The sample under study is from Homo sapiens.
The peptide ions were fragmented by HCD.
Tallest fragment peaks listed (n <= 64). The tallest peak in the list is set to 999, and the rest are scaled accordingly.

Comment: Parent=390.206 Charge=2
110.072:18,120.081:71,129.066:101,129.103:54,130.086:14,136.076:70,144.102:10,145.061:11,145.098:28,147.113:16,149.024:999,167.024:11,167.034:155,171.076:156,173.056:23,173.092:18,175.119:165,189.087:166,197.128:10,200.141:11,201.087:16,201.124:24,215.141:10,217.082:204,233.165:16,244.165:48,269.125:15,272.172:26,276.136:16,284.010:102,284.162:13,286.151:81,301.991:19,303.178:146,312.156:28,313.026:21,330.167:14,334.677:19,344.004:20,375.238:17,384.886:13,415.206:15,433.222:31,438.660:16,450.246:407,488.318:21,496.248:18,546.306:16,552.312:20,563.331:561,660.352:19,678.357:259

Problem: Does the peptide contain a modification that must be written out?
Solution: No, there is none to report.

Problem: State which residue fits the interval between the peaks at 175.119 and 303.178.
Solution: The residue mass of glutamine (Q) is 128.059, which matches the gap of 128.059.

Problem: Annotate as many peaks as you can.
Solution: 175.119 [y1+]; 303.178 [y2+]; 450.246 [y3+]; 563.331 [y4+]; 678.357 [y5+]; 217.082 [b2+]; 330.167 [b3+]; 286.151 [y2-NH3+]; 433.222 [y3-NH3+]; 546.306 [y4-NH3+]; 660.352 [y5-H2O+]; 312.156 [b3-H2O+]; 189.087 [a2+]; 276.136 [int FQ]; 120.081 [F immonium]

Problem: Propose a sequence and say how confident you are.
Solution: {"TDLFQR": "99%"}

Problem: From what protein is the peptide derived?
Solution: Protein phosphatase 1 regulatory subunit 3A (PPP1R3A, Q16821), residues 367 to 372; it is shared, with other genes numbering 2.

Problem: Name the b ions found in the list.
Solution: b2 and b3.